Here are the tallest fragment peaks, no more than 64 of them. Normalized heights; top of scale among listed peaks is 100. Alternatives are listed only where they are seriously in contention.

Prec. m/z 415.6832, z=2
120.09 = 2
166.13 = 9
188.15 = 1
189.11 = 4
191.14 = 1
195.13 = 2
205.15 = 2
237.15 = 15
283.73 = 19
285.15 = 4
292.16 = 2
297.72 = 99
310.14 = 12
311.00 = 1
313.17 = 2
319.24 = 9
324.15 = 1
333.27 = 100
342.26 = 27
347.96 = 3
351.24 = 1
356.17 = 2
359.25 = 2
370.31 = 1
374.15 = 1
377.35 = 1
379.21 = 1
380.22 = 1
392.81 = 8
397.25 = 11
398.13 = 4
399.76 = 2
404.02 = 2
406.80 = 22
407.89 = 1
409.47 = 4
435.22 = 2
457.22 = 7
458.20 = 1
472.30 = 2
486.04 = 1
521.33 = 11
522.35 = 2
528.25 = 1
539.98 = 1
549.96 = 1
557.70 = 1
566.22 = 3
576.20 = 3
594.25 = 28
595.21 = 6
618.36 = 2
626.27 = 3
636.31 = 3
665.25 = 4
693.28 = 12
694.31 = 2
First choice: HGDFHAF (firm)
Error: +1.3 ppm; Share of listed intensity explained: 72%; Bond coverage: 6 of 6; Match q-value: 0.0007; Neutral mass: 829.352 Da
Matched peaks: imm. F at 120.09; y_1+ at 166.13; b_2+ at 195.13; y_2+ at 237.15; b_3-H2O+ at 292.16; b_5++ at 297.72; b_3+ at 310.14; b_6++ at 333.27; y_3-H2O+ at 356.17; precursor-H2O++ at 406.80; b_4+ at 457.22; b_4+ isotope at 458.20; y_4+ at 521.33; y_4+ isotope at 522.35; b_5-H2O+ at 576.20; b_5+ at 594.25; b_5+ isotope at 595.21; y_5+ at 636.31; b_6+ at 665.25; y_6+ at 693.28; y_6+ isotope at 694.31

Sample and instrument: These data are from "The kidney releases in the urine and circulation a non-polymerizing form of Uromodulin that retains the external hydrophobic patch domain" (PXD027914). Organism of origin: Homo sapiens. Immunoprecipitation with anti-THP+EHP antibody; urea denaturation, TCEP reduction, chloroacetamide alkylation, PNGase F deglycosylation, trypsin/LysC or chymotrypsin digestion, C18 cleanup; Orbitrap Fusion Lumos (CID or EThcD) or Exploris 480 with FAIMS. Experimental condition: method: Orbitrap Fusion Lumos, chymotrypsin digest, CID. Proteins were digested with chymotrypsin. Peptide fragmentation: CID. MS2 resolution: low (0.5 m/z tolerance).